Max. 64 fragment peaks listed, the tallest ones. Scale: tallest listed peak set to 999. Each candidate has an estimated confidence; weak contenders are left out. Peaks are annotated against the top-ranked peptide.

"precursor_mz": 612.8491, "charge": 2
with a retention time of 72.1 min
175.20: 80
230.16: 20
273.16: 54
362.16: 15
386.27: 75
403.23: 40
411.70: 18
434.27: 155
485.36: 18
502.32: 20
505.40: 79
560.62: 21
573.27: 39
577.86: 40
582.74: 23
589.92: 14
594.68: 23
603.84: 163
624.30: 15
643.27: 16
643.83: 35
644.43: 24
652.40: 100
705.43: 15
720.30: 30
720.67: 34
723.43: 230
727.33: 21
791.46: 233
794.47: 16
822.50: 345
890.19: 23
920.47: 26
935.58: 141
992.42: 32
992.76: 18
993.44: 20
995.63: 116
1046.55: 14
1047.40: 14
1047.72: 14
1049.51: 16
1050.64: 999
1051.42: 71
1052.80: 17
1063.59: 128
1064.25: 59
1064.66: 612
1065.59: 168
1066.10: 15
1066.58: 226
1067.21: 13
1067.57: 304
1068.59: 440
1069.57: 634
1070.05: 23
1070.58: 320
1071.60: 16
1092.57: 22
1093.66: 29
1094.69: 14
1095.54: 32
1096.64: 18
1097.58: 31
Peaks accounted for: 175.20 y1 +R | 403.23 y3 +LD | 573.27 y5 +AV | 720.30 y6 +F | 791.46 y7 +A | 434.27 b1 +[+304.2071]-E | 505.40 b2 +A | 652.40 b3 +F | 723.43 b4 +A | 822.50 b5 +V | 935.58 b6 +L | 1050.64 b7 +D | 273.16 y2-NH3 | 386.27 y3-NH3 | 705.43 b4-H2O | 603.84 precursor-H2O 2+
Interpretation: [+304.2071]-EAFAVLDR (confident, 99%)
Formula: C49[13C]7H90N12[15N]2O16
Monoisotopic mass: 1223.6835 Da
Explained intensity: 42%
Cleavages seen: 7 of 7
Protein match: Protein containing aminopeptidase domain (KY5_0152c, A0A291Q0F9)
Species: Streptomyces formicae
Neutral mass: 1223.684 Da
Order taken from the database: none

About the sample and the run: Sample organism: Streptomyces formicae. Experimental condition: material: whole-cell biomass; medium: SFM agar; time: 5 days growth. The protein sample was treated with trypsin for digestion. For these measurements the instrument was Orbitrap Eclipse and fragmentation was done by CID. Low-resolution MS/MS; allow 0.5 m/z on fragment masses.